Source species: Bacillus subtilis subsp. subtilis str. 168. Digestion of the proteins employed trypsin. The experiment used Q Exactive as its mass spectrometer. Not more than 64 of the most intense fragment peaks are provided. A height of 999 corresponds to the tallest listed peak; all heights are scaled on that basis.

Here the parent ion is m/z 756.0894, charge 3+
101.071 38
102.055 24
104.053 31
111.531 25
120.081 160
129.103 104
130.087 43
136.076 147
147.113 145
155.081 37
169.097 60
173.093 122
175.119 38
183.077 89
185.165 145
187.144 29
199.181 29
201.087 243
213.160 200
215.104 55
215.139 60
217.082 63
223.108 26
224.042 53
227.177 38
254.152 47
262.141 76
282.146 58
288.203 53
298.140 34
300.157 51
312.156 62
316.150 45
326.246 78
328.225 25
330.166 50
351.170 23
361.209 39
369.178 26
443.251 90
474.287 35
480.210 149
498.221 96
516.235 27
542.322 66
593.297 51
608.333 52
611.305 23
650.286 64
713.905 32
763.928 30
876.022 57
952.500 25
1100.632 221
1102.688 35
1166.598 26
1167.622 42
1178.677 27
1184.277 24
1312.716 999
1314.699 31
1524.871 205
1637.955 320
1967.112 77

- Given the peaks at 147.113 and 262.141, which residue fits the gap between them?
  The observed gap, 115.028, agrees with the residue mass of aspartate (D), 115.027.

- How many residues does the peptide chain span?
  20 residues in total.

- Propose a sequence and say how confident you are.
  {"EAVDTLIVIPN[Deamidated]DRILEIVDK": "high, 98%"}

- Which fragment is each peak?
  y1 (147.11), y2 (262.14), y3 (361.21), y4 (474.29), y9 (1100.63), y10²⁺ (608.33), y11 (1312.72), y13 (1524.87), y14 (1637.96), y15²⁺ (876.02), y17 (1967.11), b2 (201.09), b3 (300.16), b5 (516.24), y1-H2O (129.10), y1-NH3 (130.09), b2-H2O (183.08), b3-H2O (282.15), b5-H2O (498.22), b6-H2O (611.31), a1 (102.06), a2 (173.09), int IV-CO (185.17), int TL-CO (187.14), int LI-CO (199.18), int IV (213.16), int VD (215.10), int TL (215.14), int DT (217.08), int LI (227.18), int VDT-H2O (298.14), int DTL-H2O (312.16), int VDT (316.15), int LIV (326.25), int TLI (328.23), int DTL (330.17), int DTLI (443.25)